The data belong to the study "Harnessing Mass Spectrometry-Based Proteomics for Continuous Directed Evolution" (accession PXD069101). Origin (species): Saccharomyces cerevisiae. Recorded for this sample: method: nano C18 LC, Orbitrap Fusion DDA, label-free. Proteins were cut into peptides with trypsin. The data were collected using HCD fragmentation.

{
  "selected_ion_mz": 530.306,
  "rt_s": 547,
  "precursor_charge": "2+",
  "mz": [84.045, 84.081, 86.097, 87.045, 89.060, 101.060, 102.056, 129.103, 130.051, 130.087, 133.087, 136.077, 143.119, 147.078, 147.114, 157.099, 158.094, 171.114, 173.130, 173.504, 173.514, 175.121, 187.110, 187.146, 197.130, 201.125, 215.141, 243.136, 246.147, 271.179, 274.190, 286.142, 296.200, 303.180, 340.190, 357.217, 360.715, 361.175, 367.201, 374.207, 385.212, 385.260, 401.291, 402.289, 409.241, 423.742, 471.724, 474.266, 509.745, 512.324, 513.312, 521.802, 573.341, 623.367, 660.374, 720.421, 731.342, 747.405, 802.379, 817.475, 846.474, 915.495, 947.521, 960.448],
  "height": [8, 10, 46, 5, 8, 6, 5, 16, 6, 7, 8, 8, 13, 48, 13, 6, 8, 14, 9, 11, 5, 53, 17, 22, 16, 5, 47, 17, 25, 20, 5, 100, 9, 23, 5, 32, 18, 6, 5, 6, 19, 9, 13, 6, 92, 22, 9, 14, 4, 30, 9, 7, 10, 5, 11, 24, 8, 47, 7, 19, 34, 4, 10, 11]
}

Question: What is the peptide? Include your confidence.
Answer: ELPPTHPIR (0.98)

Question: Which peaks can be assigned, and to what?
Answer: y7++ = 409.24; y1 = 175.12; a2 = 215.14; immonium L/I = 86.10; y6 = 720.42; y5-H2O++ = 303.18; y2-NH3 = 271.18; y7 = 817.48; y6++ = 360.72; b2 = 243.14; y3 = 385.26; immonium E-H2O = 84.05; y1-NH3 = 158.09; a1 = 102.06; b3 = 340.19; y5 = 623.37

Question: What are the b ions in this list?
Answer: b2 and b3.